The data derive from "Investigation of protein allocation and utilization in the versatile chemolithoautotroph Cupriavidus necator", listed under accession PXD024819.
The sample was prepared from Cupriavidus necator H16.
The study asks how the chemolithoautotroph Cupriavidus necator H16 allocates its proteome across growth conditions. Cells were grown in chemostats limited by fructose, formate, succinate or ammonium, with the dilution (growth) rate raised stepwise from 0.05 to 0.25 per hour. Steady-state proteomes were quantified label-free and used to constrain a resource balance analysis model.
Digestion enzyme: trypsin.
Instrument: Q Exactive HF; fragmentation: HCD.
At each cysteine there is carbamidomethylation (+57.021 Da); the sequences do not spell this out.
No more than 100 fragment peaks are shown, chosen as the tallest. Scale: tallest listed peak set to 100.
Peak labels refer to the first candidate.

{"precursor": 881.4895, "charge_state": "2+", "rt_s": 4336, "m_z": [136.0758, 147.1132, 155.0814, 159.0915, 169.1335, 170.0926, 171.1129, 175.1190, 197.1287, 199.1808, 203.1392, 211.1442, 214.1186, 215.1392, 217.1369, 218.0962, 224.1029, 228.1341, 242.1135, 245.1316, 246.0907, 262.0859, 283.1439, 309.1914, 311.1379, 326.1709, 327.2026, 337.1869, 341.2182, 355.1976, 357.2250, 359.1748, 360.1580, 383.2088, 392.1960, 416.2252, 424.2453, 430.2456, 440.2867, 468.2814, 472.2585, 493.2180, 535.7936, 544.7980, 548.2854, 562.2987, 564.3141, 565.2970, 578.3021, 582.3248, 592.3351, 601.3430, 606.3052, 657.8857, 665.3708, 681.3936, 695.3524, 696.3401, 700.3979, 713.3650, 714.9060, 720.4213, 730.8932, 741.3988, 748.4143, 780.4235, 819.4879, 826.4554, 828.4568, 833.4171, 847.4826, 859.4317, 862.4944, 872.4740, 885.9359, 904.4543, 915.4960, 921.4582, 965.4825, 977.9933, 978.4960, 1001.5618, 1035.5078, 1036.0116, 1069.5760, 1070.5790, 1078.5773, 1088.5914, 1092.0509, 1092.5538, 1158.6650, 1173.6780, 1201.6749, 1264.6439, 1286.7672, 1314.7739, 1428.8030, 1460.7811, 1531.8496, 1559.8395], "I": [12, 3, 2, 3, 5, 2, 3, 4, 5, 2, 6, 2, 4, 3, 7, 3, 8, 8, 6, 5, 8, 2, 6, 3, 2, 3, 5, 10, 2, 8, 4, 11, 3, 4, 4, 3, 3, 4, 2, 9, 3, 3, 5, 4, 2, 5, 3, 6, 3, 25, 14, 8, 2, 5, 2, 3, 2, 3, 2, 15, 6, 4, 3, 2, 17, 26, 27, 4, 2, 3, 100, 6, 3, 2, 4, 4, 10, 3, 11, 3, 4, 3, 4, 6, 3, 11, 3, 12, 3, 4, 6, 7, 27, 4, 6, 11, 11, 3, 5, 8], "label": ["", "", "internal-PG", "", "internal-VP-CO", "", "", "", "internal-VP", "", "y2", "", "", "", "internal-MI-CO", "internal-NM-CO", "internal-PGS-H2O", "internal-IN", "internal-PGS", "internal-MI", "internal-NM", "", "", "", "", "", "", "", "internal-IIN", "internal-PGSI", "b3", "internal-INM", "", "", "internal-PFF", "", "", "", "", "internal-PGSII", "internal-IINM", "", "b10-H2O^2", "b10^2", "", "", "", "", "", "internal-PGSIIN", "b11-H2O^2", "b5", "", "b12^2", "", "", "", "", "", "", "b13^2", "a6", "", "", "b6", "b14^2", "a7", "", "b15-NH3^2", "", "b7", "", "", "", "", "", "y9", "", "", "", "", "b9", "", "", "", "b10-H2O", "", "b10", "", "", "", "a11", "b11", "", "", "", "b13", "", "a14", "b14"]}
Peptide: RISPFFVPGSIINMIA
Chance of being right: 0.99
PTMs: none
Chemical formula: C83H132N20O20S
Calculated monoisotopic mass: 1760.9647 Da
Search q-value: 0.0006
Protein match: 3-oxoacyl-[acyl-carrier-protein] synthase 2 (fabF, Q0K8M3)
Position in protein: 129-144
Specificity: one end was not made by the enzyme
Stretches of unproven order: R1-S3, P4-F5, P8-G9, I15-A16